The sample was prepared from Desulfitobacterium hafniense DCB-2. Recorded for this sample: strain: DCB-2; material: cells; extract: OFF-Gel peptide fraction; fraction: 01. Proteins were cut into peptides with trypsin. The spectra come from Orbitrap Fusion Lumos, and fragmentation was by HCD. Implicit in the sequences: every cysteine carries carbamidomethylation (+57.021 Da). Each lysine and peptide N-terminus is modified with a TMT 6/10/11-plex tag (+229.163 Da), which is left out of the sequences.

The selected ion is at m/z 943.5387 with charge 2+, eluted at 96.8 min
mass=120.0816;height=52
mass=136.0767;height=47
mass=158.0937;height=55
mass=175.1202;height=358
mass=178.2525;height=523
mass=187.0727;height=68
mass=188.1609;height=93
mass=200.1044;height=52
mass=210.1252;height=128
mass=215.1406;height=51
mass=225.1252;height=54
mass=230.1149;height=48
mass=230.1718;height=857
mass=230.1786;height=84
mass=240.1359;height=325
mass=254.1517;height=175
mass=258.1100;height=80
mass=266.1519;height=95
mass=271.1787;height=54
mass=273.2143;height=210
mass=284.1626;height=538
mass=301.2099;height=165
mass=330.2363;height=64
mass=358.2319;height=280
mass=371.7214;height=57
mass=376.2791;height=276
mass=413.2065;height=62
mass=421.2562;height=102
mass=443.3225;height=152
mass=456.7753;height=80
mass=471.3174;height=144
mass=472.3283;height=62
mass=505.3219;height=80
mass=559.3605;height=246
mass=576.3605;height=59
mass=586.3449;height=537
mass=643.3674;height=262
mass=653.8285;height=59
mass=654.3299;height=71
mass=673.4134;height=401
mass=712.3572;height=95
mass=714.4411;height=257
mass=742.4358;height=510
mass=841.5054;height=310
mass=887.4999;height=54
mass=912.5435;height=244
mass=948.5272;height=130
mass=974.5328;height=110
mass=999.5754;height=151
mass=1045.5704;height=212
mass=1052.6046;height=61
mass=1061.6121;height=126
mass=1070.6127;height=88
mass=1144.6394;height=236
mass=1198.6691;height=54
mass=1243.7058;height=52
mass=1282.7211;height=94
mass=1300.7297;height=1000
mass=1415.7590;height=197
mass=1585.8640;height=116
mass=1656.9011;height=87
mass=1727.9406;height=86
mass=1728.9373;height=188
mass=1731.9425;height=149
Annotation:
mz,ion
158.09,y1-NH3
175.12,y1
200.10,int(AQ)
230.11,int(ASA)
230.17,tag ion
258.11,int(QE)
271.18,y2-NH3
273.21,a1
301.21,b1
330.24,a2
358.23,b2
443.32,a3
471.32,b3
472.33,y4
559.36,y5
586.34,b4
643.37,b5
714.44,a6
742.44,b6
841.51,b7
887.50,y8
912.54,b8
974.53,y9
999.58,b9
1045.57,y10
1052.60,b10-H2O
1070.61,b10
1144.64,y11
1198.67,b11
1243.71,y12
1282.72,y13-H2O
1300.73,y13
1415.76,y14
1585.86,y16
ID: AGIDGVVASAQESAILR, almost certain, 99%
PTMs: only the fixed ones
Formula: C78[13C]4H141N22[15N]O27
Precursor mass error: +8.3 ppm
Share of listed intensity explained: 63%
Cleavages seen: 14 of 16
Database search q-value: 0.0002
Source protein: Orotidine 5'-phosphate decarboxylase (pyrF, B8FT07)
Position in protein: 164-180
Observed mass: 1885.063 Da